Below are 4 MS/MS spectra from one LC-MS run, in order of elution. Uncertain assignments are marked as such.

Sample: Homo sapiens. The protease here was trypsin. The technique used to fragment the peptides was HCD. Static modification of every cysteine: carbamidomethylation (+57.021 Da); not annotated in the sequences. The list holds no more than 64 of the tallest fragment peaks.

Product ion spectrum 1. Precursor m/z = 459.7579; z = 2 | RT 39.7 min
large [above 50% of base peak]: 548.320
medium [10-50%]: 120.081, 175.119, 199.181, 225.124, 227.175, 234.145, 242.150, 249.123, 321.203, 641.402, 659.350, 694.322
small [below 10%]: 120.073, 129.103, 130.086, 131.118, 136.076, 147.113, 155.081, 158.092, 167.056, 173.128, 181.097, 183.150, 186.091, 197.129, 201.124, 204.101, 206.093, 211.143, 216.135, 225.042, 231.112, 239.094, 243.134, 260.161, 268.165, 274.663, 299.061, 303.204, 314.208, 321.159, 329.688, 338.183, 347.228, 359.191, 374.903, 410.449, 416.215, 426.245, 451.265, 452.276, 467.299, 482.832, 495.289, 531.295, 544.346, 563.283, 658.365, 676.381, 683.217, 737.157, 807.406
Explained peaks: imm Y 136.08 | y1-NH3 158.09 | y1 175.12 | b2-H2O 225.12 | b2 243.13 | y4++ 274.66 | y2-NH3 321.16 | y2 338.18 | y3 451.27 | y4-NH3 531.30 | y4 548.32 | y5-NH3 659.35 | y5 676.38
Best candidate: (ac)-SLQPLYR
ID confidence: 0.99
Modifications: acetylation on the N-terminus | Precursor error: +4.5 ppm | Intensity explained: 38% | Backbone bonds with an ion: 5 of 6

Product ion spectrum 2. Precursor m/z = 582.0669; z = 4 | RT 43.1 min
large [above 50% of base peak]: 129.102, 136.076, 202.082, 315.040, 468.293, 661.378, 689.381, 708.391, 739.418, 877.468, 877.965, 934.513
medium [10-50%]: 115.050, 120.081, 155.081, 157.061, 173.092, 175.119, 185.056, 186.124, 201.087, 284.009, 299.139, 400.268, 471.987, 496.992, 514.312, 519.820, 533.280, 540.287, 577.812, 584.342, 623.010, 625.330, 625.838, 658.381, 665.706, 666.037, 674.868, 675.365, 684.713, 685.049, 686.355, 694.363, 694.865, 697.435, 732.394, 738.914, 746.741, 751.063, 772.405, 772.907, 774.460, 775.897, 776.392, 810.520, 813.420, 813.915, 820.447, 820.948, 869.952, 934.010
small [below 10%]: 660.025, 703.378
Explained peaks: imm F 120.08 | y1-H2O 129.10 | imm Y 136.08 | b2-NH3 185.06 | b2 202.08 | y3 400.27 | y4 514.31 | y14+++ 623.01 | b11++ 625.84 | y5 661.38 | y15+++ 665.71 | y15+++ M+1 666.04 | y16+++ 684.71 | y16+++ M+1 685.05 | y10++ 689.38 | b12++ 694.36 | b12++ M+1 694.87 | y17+++ 708.39 | y11++ 738.91 | y11++ M+1 739.42 | y6 774.46 | b13++ 775.90 | b13++ M+1 776.39 | y12++ 820.45 | y12++ M+1 820.95 | y13++ 877.47 | y13++ M+1 877.97 | y14++ 934.01 | y14++ M+1 934.51
Best candidate: SNAGKINYVFRHYIFNPRK with an M+1 precursor
ID confidence: 0.90
Modifications: none | Intensity explained: 60% | Backbone bonds with an ion: 14 of 18

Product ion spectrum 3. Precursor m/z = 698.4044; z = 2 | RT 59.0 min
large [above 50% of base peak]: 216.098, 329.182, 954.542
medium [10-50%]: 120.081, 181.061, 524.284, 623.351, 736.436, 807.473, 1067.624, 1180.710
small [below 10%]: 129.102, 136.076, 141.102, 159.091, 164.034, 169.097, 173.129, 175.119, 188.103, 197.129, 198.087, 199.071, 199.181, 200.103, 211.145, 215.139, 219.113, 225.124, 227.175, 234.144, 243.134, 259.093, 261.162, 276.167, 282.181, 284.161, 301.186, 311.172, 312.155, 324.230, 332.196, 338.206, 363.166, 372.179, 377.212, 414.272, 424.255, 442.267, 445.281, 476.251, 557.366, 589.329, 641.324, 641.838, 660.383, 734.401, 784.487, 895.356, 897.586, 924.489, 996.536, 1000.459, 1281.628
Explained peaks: imm F 120.08 | y1 175.12 | a2 188.10 | b2-H2O 198.09 | b2-NH3 199.07 | internal IL-CO 199.18 | b2 216.10 | internal FA 219.11 | internal IL 227.18 | internal LF 261.16 | y2 276.17 | a3 301.19 | b3-H2O 311.17 | b3-NH3 312.16 | b3 329.18 | internal LFA 332.20 | y3 377.21 | a4 414.27 | b4-H2O 424.26 | b4 442.27 | internal ILFA 445.28 | y4 524.28 | b5 589.33 | y5 623.35 | y6 736.44 | y7 807.47 | y8 954.54 | y9 1067.62 | y10 1180.71
Best candidate: SQILFALVFTTR
ID confidence: 0.50
Alternatives: SQLLFALVFTTR - 0.50
Mass alone cannot separate the I and L versions.

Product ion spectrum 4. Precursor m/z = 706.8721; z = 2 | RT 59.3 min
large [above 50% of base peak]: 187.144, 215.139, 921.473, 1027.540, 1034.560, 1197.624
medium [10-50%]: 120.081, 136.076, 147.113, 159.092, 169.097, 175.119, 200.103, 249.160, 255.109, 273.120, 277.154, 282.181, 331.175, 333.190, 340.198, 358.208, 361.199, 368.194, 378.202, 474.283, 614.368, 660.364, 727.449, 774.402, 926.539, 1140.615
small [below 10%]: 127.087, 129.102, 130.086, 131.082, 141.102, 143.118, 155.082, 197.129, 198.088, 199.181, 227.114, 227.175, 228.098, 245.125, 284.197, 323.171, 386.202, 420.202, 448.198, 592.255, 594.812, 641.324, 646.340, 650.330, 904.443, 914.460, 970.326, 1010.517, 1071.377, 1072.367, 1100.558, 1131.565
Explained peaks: imm F 120.08 | imm Y 136.08 | imm W 159.09 | y1 175.12 | a2 187.14 | b2-H2O 197.13 | b2 215.14 | internal LY-CO 249.16 | internal LY 277.15 | y2 361.20 | b3 378.20 | internal FNW 448.20 | y3 474.28 | y4 660.36 | y5 774.40 | y6-NH3 904.44 | y6 921.47 | y7 1034.56 | y8 1197.62
Best candidate: TLYLFNWIWR with an M+1 precursor
ID confidence: 0.90
Modifications: none | Intensity explained: 54% | Backbone bonds with an ion: 8 of 9